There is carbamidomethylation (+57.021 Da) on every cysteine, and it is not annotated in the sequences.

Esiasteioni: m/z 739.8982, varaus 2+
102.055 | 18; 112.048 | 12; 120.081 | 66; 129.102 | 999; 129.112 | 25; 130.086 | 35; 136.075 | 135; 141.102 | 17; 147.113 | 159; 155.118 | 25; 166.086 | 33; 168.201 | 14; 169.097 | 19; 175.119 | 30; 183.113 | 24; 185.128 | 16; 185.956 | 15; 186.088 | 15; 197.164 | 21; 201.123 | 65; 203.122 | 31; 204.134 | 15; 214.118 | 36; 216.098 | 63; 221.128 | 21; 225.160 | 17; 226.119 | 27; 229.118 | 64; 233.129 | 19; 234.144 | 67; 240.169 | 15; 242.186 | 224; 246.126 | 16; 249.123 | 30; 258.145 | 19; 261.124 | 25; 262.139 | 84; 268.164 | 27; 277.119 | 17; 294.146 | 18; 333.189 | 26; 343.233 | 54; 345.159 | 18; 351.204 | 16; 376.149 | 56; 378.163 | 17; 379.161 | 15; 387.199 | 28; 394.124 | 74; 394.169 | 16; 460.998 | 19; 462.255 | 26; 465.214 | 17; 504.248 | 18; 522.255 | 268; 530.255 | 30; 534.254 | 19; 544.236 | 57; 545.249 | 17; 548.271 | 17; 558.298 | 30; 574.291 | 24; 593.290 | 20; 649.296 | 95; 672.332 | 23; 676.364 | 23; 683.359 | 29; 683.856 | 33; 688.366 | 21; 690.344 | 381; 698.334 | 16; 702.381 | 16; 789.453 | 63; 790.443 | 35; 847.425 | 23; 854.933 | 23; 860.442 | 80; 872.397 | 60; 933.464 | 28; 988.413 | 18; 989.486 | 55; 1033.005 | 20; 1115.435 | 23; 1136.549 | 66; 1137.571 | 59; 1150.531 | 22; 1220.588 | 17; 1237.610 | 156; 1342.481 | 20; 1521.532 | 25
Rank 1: LKTFEGIPAPYDK
P(correct): 0.99
PTMs: none
Precursor error: +0.1 ppm
Explained intensity: 68%
Bonds covered: 11 of 12
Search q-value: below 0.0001
Protein match: Large ribosomal subunit protein uL13 (TRIADDRAFT_36021, B3RYA7)
Neutral mass: 1477.782 Da
Explained peaks:
immonium E: 102.055
immonium F: 120.081
y1-H2O: 129.102
y1-NH3: 130.086
immonium Y: 136.075
internal PA-CO: 141.102
y1: 147.113
internal PA: 169.097
internal TF-CO: 221.128
b2-NH3: 225.160
internal PY-CO: 233.129
b2: 242.186
internal TF: 249.123
internal PY: 261.124
y2: 262.139
internal GIP: 268.164
internal FE: 277.119
b3: 343.233
internal PYD: 376.149
internal TFE: 378.163
y4-H2O: 504.248
y4: 522.255
internal PAPYD: 544.236
y5: 593.290
y6-H2O: 672.332
b6: 676.364
y12²⁺: 683.359
y12²⁺+i: 683.856
y6: 690.344
b7: 789.453
y8: 860.442
y9: 989.486
y10: 1136.549
y11-NH3: 1220.588
y11: 1237.610

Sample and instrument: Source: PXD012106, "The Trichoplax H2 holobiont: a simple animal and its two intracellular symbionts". Sample species: Trichoplax sp. H2. The sample: material: whole animals. The proteins had been digested by trypsin. Recorded with HCD fragmentation (instrument: Q Exactive).